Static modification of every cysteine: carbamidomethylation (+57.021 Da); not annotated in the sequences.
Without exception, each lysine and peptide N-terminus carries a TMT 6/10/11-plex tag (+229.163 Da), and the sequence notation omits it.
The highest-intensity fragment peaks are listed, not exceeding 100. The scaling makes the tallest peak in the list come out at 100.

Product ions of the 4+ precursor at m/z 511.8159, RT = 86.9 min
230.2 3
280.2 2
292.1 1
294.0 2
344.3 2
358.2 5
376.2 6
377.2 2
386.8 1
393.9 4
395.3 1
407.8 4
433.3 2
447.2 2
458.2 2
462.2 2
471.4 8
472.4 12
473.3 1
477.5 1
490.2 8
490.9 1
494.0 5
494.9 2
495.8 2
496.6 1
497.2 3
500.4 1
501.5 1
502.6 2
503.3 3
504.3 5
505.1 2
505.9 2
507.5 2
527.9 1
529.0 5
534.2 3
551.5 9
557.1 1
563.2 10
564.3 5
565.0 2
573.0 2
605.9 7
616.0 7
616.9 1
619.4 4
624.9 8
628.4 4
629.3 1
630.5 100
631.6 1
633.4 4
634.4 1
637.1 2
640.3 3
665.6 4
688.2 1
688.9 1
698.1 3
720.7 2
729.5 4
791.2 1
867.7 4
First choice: KQVEIAQREGAK
Match probability: 99%
Chemical formula: C81[13C]12H161N22[15N]3O25
Theoretical neutral mass: 2043.2409 Da
Explained intensity: 22%
Backbone bonds with an ion: 8 of 11
Measured neutral mass: 2043.234 Da
Peak assignments:
- 376.2: y1
- 377.2: y1 M+1
- 471.4: b8^3
- 472.4: b4^2
- 504.3: y3
- 551.5: y8^2
- 616.0: y9^2
- 628.4: b7^2
- 633.4: y4
- 634.4: y4 M+1
- 665.6: y10^2
- 729.5: y11^2

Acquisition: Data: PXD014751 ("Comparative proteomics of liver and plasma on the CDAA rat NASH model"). Species of origin: Rattus norvegicus. Sample details: strain: Han Wistar (RjHan:WI); time: 12 weeks on diet; diet: CDAA and CSAA animals mixed in one TMT plex. Enzyme: trypsin. Instrument = Orbitrap Fusion Lumos; fragmentation = CID. Fragment m/z values are accurate only to about 0.5.